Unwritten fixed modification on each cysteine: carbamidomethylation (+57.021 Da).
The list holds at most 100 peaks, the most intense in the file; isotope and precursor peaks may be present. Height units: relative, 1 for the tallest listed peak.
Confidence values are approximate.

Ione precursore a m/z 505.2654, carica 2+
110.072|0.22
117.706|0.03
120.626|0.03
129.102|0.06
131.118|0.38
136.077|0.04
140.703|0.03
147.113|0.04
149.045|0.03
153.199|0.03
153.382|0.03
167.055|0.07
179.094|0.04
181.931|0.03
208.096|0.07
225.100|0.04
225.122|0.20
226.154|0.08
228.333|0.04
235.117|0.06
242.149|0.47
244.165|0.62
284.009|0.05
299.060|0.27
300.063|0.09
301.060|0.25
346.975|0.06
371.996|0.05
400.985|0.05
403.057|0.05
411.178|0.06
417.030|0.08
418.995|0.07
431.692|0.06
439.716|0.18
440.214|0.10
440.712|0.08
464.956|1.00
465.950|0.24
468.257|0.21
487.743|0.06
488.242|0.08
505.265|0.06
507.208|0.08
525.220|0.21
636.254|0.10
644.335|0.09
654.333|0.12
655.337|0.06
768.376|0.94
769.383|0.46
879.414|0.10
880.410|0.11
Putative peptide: LQNWSHPK
Reliability: 0.99
Formula: C46H68N14O12 | Calculated mass: 1008.5141 Da | Matched intensity: 56% | Backbone bonds with an ion: 5 of 7 | Protein: Ubiquitin-conjugating enzyme E2 variant 3 (UEVLD, Q8IX04) | Location: 114-121 | Taxon: Homo sapiens | Measured neutral mass: 1008.516 Da | Order not fixed by the main ion series: L1-Q2, S5-H6
Peaks accounted for: 147.113 is y1; 244.165 is y2; 468.257 is y4; 654.333 is y5; 768.376 is y6; 242.149 is b2; 129.102 is y1-H2O; 226.154 is y2-H2O; 879.414 is y7-NH3; 439.716 is y7-H2O^2+; 225.122 is b2-NH3; 505.265 is p^2+; 225.100 is int(SH); 235.117 is int(HP); 411.178 is int(WSH); 525.220 is int(NWSH); 110.072 is imm(H); 440.214 is y7-H2O^2+ iso1; 440.712 is y7-H2O^2+ iso2; 655.337 is y5 iso1; 769.383 is y6 iso1; 880.410 is y7-NH3 iso1

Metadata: Source organism: Homo sapiens. Peptide fragmentation: HCD.